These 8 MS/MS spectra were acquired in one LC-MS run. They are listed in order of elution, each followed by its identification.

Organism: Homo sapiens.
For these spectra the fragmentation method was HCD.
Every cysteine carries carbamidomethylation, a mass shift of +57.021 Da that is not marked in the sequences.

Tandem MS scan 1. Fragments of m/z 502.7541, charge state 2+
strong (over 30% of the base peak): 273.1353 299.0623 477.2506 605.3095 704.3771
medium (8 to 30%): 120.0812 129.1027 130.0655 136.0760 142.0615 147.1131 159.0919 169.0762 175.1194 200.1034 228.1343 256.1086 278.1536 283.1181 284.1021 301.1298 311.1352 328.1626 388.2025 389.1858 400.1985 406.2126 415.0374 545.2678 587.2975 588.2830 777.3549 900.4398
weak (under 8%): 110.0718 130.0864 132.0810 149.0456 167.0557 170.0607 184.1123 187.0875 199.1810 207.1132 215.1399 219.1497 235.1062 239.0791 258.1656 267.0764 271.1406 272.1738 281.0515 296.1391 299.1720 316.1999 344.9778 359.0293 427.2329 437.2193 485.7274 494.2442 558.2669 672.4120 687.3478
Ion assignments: 147.1131: y_1 +K | 278.1536: y_2 +M | 406.2126: y_3 +Q | 477.2506: y_4 +A | 605.3095: y_5 +Q | 704.3771: y_6 +V | 301.1298: b_2 +NW | 400.1985: b_3 +V | 129.1027: y_1-H2O | 130.0864: y_1-NH3 | 388.2025: y_3-H2O | 389.1858: y_3-NH3 | 588.2830: y_5-NH3 | 687.3478: y_6-NH3 | 437.2193: y_7-NH3^2 | 283.1181: b_2-H2O | 284.1021: b_2-NH3 | 273.1353: a_2 | 494.2442: precursor-NH3^2 | 200.1034: QA internal | 228.1343: VQ internal | 299.1720: VQA internal | 328.1626: QAQ internal | 427.2329: VQAQ internal | 159.0919: immonium W
Best match: NWVQAQMK, probability 0.99
Theoretical neutral mass: 1003.4909 Da; Protein's organism: Homo sapiens; Neutral mass: 1003.494 Da

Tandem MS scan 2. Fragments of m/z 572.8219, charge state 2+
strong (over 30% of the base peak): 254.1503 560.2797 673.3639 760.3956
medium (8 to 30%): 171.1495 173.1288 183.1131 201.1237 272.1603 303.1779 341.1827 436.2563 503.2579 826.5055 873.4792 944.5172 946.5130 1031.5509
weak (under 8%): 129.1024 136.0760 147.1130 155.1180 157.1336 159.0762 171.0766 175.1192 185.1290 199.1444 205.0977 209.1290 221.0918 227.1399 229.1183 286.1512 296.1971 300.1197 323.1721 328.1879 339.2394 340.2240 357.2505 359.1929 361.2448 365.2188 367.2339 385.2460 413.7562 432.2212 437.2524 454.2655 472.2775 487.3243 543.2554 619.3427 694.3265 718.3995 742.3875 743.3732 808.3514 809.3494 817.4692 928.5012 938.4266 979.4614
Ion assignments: 175.1192: y_1 +R | 303.1779: y_2 +Q | 432.2212: y_3 +E | 503.2579: y_4 +A | 560.2797: y_5 +G | 673.3639: y_6 +L | 760.3956: y_7 +S | 873.4792: y_8 +L | 944.5172: y_9 +A | 1031.5509: y_10 +S | 201.1237: b_2 +LS | 272.1603: b_3 +A | 385.2460: b_4 +L | 472.2775: b_5 +S | 286.1512: y_2-NH3 | 543.2554: y_5-NH3 | 742.3875: y_7-H2O | 743.3732: y_7-NH3 | 183.1131: b_2-H2O | 254.1503: b_3-H2O | 367.2339: b_4-H2O | 454.2655: b_5-H2O | 173.1288: a_2 | 357.2505: a_4 | 157.1336: AL-CO internal | 159.0762: SA internal | 185.1290: AL internal | 359.1929: SALS internal
Best match: LSALSLGAEQR, probability 0.99
Theoretical neutral mass: 1143.6248 Da; Protein's organism: Homo sapiens; Neutral mass: 1143.629 Da

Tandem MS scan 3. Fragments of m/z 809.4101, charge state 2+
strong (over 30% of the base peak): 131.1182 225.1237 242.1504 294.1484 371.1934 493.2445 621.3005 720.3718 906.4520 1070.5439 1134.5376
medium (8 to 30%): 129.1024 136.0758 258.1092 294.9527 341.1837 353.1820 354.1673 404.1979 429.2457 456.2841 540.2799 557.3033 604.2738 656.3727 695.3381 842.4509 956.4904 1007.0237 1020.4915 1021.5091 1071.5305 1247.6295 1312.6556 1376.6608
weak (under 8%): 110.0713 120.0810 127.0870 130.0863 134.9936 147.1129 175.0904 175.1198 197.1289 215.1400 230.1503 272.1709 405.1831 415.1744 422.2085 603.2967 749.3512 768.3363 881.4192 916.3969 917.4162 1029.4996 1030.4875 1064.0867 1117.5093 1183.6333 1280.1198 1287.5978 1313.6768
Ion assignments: 147.1129: y_1 +K | 294.1484: y_2 +M[+15.9949] | 422.2085: y_3 +Q | 493.2445: y_4 +A | 621.3005: y_5 +Q | 720.3718: y_6 +V | 906.4520: y_7 +W | 1020.4915: y_8 +N | 1134.5376: y_9 +N | 1247.6295: y_10 +I | 1376.6608: y_11 +E | 242.1504: b_2 +LQ | 371.1934: b_3 +E | 129.1024: y_1-H2O | 130.0863: y_1-NH3 | 230.1503: y_2-CH4SO | 404.1979: y_3-H2O | 405.1831: y_3-NH3 | 429.2457: y_4-CH4SO | 557.3033: y_5-CH4SO | 604.2738: y_5-NH3 | 656.3727: y_6-CH4SO | 842.4509: y_7-CH4SO | 956.4904: y_8-CH4SO | 1070.5439: y_9-CH4SO | 1117.5093: y_9-NH3 | 225.1237: b_2-NH3 | 353.1820: b_3-H2O | 354.1673: b_3-NH3 | 695.3381: b_6-NH3 | 881.4192: b_7-NH3 | 258.1092: QE internal | 415.1744: NNW internal
Best match: LQEINNWVQAQM[+15.9949]K, probability 0.99
Theoretical neutral mass: 1616.7981 Da; Protein's organism: Homo sapiens; Neutral mass: 1616.806 Da

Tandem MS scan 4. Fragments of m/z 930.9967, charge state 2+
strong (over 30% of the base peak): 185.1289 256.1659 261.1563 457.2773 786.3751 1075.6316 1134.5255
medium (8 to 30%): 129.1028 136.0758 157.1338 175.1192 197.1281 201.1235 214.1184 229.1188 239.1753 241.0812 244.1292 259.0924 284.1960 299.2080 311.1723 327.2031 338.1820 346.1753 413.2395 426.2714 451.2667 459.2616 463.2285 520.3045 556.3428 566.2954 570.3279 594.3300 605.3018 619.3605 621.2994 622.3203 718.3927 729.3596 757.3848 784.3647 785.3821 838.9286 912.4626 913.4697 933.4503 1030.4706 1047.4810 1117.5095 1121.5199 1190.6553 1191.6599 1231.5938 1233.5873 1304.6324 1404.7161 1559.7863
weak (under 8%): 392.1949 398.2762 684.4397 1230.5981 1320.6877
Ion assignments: 261.1563: y_2 +NK | 457.2773: y_4 +PV | 556.3428: y_5 +V | 684.4397: y_6 +K | 1075.6316: y_9 +PFF | 1190.6553: y_10 +D | 838.9286: y_14^2 | 185.1289: b_2 +AL | 284.1960: b_3 +V | 413.2395: b_4 +E | 1030.4706: b_9 | 1404.7161: b_12 +FKV | 129.1028: y_1-H2O | 244.1292: y_2-NH3 | 1559.7863: y_13-H2O | 157.1338: a_2 | 311.1723: PVN internal | 392.1949: PFF internal | 619.3605: PFFKV internal | 1191.6599: y_10 13C
Best match: ALVEEEDPFFKVPVNK, probability 0.99
Theoretical neutral mass: 1859.9669 Da; Protein's organism: Homo sapiens; Neutral mass: 1859.979 Da

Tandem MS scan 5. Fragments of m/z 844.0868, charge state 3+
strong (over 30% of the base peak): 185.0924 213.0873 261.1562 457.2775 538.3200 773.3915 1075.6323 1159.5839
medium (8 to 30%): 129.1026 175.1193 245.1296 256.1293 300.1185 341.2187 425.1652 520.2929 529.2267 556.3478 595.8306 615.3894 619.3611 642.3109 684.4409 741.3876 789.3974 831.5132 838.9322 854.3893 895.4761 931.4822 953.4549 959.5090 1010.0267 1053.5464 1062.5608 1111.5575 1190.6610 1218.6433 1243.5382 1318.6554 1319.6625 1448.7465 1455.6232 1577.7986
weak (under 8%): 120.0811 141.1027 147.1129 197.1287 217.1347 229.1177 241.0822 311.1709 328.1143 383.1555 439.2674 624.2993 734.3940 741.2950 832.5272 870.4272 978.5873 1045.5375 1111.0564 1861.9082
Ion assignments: 147.1129: y_1 +K | 261.1562: y_2 +N | 457.2775: y_4 +PV | 556.3478: y_5 +V | 684.4409: y_6 +K | 831.5132: y_7 +F | 978.5873: y_8 +F | 1075.6323: y_9 +P | 538.3200: y_9^2 | 1190.6610: y_10 +D | 595.8306: y_10^2 | 1448.7465: y_12 +EE | 1577.7986: y_13 +E | 789.3974: y_13^2 | 838.9322: y_14^2 +V | 895.4761: y_15^2 +L | 959.5090: y_17^2 +GA | 1010.0267: y_18^2 +T | 1053.5464: y_19^2 +S | 1111.0564: y_20^2 +D | 1159.5839: y_21^2 +P | 773.3915: y_21^3 | 213.0873: b_2 +PD | 425.1652: b_4 +PD | 854.3893: b_9 | 953.4549: b_10 +V | 1455.6232: b_14 | 129.1026: y_1-H2O | 439.2674: y_4-H2O | 185.0924: a_2 | 197.1287: VP internal | 217.1347: PF-CO internal | 229.1177: VE internal | 245.1296: PF internal | 300.1185: PDS internal | 311.1709: PVN internal | 328.1143: DPD internal | 341.2187: GALV internal | 520.2929: PFFK internal | 529.2267: PDSTGA internal | 619.3611: PFFKV internal | 120.0811: immonium F | 1111.5575: y_20^2 13C
Best match: PDPDSTGALVEEEDPFFKVPVNK, probability 0.99
Theoretical neutral mass: 2529.2275 Da; Protein's organism: Homo sapiens; Neutral mass: 2529.239 Da

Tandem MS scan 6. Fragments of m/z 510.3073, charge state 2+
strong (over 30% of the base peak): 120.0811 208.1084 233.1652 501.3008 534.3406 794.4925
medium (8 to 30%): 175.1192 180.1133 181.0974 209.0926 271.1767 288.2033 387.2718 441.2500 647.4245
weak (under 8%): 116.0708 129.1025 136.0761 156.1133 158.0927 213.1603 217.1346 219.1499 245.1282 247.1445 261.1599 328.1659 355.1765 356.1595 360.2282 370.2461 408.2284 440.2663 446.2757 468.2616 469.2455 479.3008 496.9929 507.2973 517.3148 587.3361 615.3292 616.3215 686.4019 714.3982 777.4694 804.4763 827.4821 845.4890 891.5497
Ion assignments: 175.1192: y_1 +R | 288.2033: y_2 +L | 387.2718: y_3 +V | 534.3406: y_4 +F | 647.4245: y_5 +I | 794.4925: y_6 +F | 891.5497: y_7 +P | 446.2757: y_7^2 | 845.4890: b_7 | 158.0927: y_1-NH3 | 271.1767: y_2-NH3 | 370.2461: y_3-NH3 | 517.3148: y_4-NH3 | 777.4694: y_6-NH3 | 208.1084: b_2-H2O | 209.0926: b_2-NH3 | 355.1765: b_3-H2O | 356.1595: b_3-NH3 | 468.2616: b_4-H2O | 469.2455: b_4-NH3 | 615.3292: b_5-H2O | 714.3982: b_6-H2O | 827.4821: b_7-H2O | 501.3008: precursor-H2O^2 | 213.1603: VL internal | 217.1346: PF-CO internal | 219.1499: FV-CO internal | 233.1652: FI-CO internal | 245.1282: PF internal | 247.1445: FV internal | 261.1599: FI internal | 360.2282: IFV internal | 408.2284: FIF internal | 507.2973: FIFV internal | 120.0811: immonium F
Best match: QPFIFVLR, probability 0.99
Theoretical neutral mass: 1018.5964 Da; Protein's organism: Homo sapiens; Neutral mass: 1018.600 Da

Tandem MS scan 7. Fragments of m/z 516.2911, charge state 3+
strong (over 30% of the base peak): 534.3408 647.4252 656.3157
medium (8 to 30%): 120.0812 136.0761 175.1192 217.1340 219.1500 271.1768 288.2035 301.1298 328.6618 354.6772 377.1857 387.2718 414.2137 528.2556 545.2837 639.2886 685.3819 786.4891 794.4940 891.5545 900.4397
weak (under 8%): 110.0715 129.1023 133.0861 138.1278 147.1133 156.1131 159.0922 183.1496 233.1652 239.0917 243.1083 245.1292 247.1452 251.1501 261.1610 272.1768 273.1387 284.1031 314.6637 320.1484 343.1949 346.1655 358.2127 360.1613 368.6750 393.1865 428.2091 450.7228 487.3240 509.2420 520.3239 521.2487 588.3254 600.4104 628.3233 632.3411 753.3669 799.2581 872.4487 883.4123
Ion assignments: 175.1192: y_1 +R | 288.2035: y_2 +L | 387.2718: y_3 +V | 534.3408: y_4 +F | 647.4252: y_5 +I | 794.4940: y_6 +F | 891.5545: y_7 +P | 301.1298: b_2 +YH | 414.2137: b_3 +L | 528.2556: b_4 +N | 656.3157: b_5 +Q | 328.6618: b_5^2 | 753.3669: b_6 +P | 377.1857: b_6^2 | 900.4397: b_7 +F | 450.7228: b_7^2 | 271.1768: y_2-NH3 | 639.2886: b_5-NH3 | 320.1484: b_5-NH3^2 | 368.6750: b_6-NH3^2 | 883.4123: b_7-NH3 | 628.3233: a_5 | 872.4487: a_7 | 217.1340: PF-CO internal | 219.1500: FV-CO internal | 233.1652: FI-CO internal | 243.1083: NQ internal | 245.1292: PF internal | 247.1452: FV internal | 251.1501: HL internal | 261.1610: FI internal | 358.2127: PFI internal | 110.0715: immonium H | 120.0812: immonium F | 136.0761: immonium Y
Best match: YHLNQPFIFVLR, probability 0.99
Theoretical neutral mass: 1545.8456 Da; Protein's organism: Homo sapiens; Neutral mass: 1545.851 Da

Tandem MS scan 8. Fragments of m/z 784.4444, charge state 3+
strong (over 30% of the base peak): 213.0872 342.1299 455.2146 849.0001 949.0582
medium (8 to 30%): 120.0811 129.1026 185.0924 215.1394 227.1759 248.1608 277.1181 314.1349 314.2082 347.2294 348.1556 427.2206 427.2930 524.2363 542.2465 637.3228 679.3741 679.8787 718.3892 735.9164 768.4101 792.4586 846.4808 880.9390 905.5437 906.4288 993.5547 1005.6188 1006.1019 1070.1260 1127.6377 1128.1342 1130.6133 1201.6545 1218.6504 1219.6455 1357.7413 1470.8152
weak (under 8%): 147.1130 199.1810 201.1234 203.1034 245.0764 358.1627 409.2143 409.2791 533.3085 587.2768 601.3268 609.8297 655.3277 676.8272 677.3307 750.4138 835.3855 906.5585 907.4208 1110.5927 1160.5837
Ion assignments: 147.1130: y_1 +K | 248.1608: y_2 +T | 347.2294: y_3 +V | 533.3085: y_4 +W | 718.3892: y_6 +GQ | 846.4808: y_7 +K | 993.5547: y_8 +F | 1130.6133: y_9 +H | 1201.6545: y_10 +A | 601.3268: y_10^2 | 1357.7413: y_12 +GV | 679.3741: y_12^2 | 1470.8152: y_13 +L | 735.9164: y_13^2 | 792.4586: y_14^2 +L | 849.0001: y_15^2 +L | 905.5437: y_16^2 +I | 949.0582: y_17^2 +S | 1070.1260: y_19^2 +EI | 1127.6377: y_20^2 +D | 213.0872: b_2 +PD | 342.1299: b_3 +E | 455.2146: b_4 +I | 542.2465: b_5 +S | 655.3277: b_6 +I | 768.4101: b_7 +L | 129.1026: y_1-H2O | 524.2363: b_5-H2O | 637.3228: b_6-H2O | 185.0924: a_2 | 314.1349: a_3 | 427.2206: a_4 | 199.1810: IL-CO internal | 201.1234: IS internal | 227.1759: IL internal | 245.0764: DE internal | 314.2082: ISI internal | 358.1627: DEI internal | 427.2930: ISIL internal | 120.0811: immonium F | 679.8787: y_12^2 13C | 1128.1342: y_20^2 13C
Best match: PDEISILLLGVAHFKGQWVTK, probability 0.99
Theoretical neutral mass: 2350.3049 Da; Protein's organism: Homo sapiens; Neutral mass: 2350.311 Da